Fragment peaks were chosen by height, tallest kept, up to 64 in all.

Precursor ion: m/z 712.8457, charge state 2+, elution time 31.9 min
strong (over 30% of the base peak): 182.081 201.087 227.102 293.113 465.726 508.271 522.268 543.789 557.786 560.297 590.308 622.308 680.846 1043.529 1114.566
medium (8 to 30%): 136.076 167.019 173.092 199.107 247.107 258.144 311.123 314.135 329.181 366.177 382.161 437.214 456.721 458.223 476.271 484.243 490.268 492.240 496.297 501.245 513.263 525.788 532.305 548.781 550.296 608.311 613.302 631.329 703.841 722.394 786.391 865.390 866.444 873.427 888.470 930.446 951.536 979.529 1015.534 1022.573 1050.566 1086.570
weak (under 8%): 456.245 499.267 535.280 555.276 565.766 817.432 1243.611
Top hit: RKM[+15.9949]GAPESGLAEY
Probability: 99%
Modifications: oxidation on M3; Explained intensity: 72%; Bond coverage: 8 of 12; Organism: Homo sapiens; Measured neutral mass: 1423.677 Da
Fragment annotation:
imm Y: 136.076
AE-28 internal: 173.092
y(1): 182.081
PE-28 internal: 199.107
AE internal: 201.087
PE internal: 227.102
SGL internal: 258.144
y(2)-18: 293.113
y(2): 311.123
PES internal: 314.135
b(6)(2+): 329.181
y(3): 382.161
b(8)(2+): 437.214
b(9)-18(2+): 456.721
b(9)(2+): 465.726
PESGL internal: 484.243
b(5)-64: 496.297
b(10)-18(2+): 513.263
b(10)(2+): 522.268
a(5): 532.305
b(11)-18(2+): 548.781
PESGLA internal: 555.276
b(11)(2+): 557.786
b(5): 560.297
b(12)-18(2+): 613.302
b(12)(2+): 622.308
p-64(2+): 680.846
p-18(2+): 703.841
b(7)-64: 722.394
b(7): 786.391
y(8): 865.390
b(9)-64: 866.444
b(8): 873.427
b(9): 930.446
b(10)-64: 979.529
a(10): 1015.534
b(10): 1043.529
b(11)-64: 1050.566
a(11): 1086.570
b(11): 1114.566
b(12): 1243.611

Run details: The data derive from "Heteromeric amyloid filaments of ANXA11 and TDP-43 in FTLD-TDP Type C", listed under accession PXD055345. Derived from Homo sapiens. Enzymatic digestion was performed using chymotrypsin. Spectra from Q Exactive Plus, fragmentation method HCD.